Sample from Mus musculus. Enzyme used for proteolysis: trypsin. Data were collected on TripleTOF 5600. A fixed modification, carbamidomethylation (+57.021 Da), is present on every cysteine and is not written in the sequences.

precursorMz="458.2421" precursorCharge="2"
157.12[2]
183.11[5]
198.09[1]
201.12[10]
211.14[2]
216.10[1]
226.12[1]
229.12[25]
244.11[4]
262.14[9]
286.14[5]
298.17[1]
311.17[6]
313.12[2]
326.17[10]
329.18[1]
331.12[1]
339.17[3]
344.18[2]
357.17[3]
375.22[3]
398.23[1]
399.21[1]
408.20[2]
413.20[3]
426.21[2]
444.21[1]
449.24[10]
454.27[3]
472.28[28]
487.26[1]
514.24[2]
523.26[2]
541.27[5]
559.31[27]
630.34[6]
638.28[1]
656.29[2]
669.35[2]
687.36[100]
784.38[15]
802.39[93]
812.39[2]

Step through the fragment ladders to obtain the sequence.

Charge 2+ and m/z 458.2421 put the neutral mass of the precursor at 914.470 Da.

y series from the C-terminal end, starting value H2O + H+ (19.018):
y2 262.14: +243.12 = a gap that could be D + K, or R + S
y3 375.22: +113.08 = L/I
y4 472.28: +97.06 = P
y5 559.31: +87.03 = S
y6 630.34: +71.03 = A
y7 687.36: +57.02 = G
y8 802.39: +115.03 = D
Whole peptide (MH+) minus the last y ion: 113.09 = L/I

Beginning at a proton (1.007), read the b ions from the N-terminus:
b2 229.12: +228.11 = a gap that could be D + L/I, or E + V, or M + P
b3 286.14: +57.02 = G
b4 357.17: +71.03 = A
b5 444.21: +87.04 = S
b6 541.27: +97.06 = P
Delta mass, final b ion to full peptide (MH+ minus water): 356.20 = an unassigned stretch

Partial sequence: LDGASPL{243.12}. Any L could be I.

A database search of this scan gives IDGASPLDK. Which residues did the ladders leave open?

243.12: DK, 243.122 by calculation
Peptide mass: 914.471 Da (calculated).

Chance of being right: 99%
Matched peaks:
  262.14 y2
  375.22 y3
  472.28 y4
  559.31 y5
  630.34 y6
  687.36 y7
  344.18 y7 2+
  802.39 y8
  229.12 b2
  286.14 b3
  357.17 b4
  444.21 b5
  541.27 b6
  454.27 y4-H2O
  669.35 y7-H2O
  784.38 y8-H2O
  339.17 b4-H2O
  523.26 b6-H2O
  201.12 a2
  449.24 parent-H2O 2+
  198.09 internal-GAS-H2O
  216.10 internal-GAS
  326.17 internal-PLD
  331.12 internal-DGAS
  413.20 internal-SPLD